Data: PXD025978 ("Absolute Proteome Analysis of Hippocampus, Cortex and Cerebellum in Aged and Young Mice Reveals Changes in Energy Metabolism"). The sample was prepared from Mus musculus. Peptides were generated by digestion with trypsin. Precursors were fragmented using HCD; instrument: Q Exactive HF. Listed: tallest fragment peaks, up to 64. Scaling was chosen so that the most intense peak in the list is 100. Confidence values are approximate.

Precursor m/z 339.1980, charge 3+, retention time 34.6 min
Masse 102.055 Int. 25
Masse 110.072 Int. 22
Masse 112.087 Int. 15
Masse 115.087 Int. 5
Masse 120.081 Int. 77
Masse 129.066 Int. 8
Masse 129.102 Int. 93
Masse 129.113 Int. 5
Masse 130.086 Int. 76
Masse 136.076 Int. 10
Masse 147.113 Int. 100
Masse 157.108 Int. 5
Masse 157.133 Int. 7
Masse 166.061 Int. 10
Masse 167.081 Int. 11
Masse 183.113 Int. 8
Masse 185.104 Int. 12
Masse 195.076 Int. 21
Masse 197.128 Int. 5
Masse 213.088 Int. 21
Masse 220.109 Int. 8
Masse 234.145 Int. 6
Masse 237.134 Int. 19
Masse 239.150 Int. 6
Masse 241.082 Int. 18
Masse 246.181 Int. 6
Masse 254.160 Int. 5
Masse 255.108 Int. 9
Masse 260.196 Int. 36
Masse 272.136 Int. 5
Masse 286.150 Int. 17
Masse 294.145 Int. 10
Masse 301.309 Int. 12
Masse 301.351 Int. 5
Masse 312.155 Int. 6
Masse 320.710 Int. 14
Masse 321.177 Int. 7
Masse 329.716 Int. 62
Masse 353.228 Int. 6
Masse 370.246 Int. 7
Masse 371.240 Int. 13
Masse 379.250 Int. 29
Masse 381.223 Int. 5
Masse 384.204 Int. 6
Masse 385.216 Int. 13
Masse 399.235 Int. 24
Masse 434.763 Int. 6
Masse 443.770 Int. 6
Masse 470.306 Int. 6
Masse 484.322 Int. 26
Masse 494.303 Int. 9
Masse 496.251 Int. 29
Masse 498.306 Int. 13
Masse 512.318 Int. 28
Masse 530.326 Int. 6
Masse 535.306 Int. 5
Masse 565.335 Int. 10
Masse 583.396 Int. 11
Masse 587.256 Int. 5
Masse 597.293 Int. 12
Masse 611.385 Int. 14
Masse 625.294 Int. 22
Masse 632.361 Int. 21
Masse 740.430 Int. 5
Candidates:
* EEVREILK	very high, 99%
Modifications: none | Monoisotopic mass: 1014.5710 Da | Matched intensity: 57% | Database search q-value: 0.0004 | Species: Mus musculus
Annotated peaks: a1 = 102.06 | R-NH3 immonium = 112.09 | y1-H2O = 129.10 | R immonium = 129.11 | y1-NH3 = 130.09 | y1 = 147.11 | b2-H2O = 241.08 | y2 = 260.20 | internal-RE = 286.15 | y5-H2O^2+ = 320.71 | y5^2+ = 329.72 | y6-H2O^2+ = 370.25 | y6^2+ = 379.25 | internal-REI-H2O = 381.22 | internal-EVR = 385.22 | internal-REI = 399.24 | y7-H2O^2+ = 434.76 | y7^2+ = 443.77 | b4-H2O = 496.25 | internal-VREI = 498.31 | internal-REIL = 512.32 | b5-H2O = 625.29
Further peaks fit a co-eluting peptide: FVHPTLSSK, charge 3, m/z 339.19; its peaks: y2 = 234.15 | y3 = 321.18 | b3 = 384.20 | y5 = 535.31 | y6 = 632.36